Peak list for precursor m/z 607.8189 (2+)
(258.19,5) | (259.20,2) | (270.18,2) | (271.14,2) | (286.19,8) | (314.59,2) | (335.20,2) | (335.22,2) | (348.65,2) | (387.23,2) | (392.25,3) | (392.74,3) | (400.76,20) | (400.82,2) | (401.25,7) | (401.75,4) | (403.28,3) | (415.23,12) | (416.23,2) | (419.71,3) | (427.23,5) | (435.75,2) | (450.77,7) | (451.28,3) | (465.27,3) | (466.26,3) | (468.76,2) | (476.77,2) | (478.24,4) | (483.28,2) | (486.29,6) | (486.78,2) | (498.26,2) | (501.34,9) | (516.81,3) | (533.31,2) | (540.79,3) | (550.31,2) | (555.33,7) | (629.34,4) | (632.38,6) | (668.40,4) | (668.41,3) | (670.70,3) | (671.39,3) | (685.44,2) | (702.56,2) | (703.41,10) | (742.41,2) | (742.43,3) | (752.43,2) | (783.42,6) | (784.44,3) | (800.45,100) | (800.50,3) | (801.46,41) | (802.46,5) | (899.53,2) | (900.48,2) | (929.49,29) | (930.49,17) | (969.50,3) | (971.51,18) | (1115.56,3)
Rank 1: VWEPAMVRIN [very high, 99%]
Modified residues: none
Molecular formula: C55H87N15O14S
Precursor mass error: -3.7 ppm
Share of listed intensity explained: 57%
Bond coverage: 7 of 9
Protein's organism: Homo sapiens
Precursor neutral mass: 1213.623 Da
Peptide ends: one end was not made by the enzyme
Order not shown by the fragments: V7-R8, I9-N10
What each peak is: a2 = 258.19, b2 = 286.19, a3 = 387.23, y7^2 = 400.76, b3 = 415.23, b3 13C = 416.23, y8^2 = 465.27, y4-H2O = 483.28, y4 = 501.34, a5 = 555.33, y5 = 632.38, y6-H2O = 685.44, y6 = 703.41, y7-NH3 = 783.42, y7-NH3 13C = 784.44, y7 = 800.45, y8 = 929.49, y8 13C = 930.49, b8 = 969.50, y9 = 1115.56

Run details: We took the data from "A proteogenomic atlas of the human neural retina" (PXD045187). Sample source (organism): Homo sapiens. Sample conditions: material: neural retina; clinical group: healthy (no visual impairment). The digestion used chymotrypsin. The instrument was timsTOF Pro 2. The fragment scans are low resolution (about ±0.5 m/z).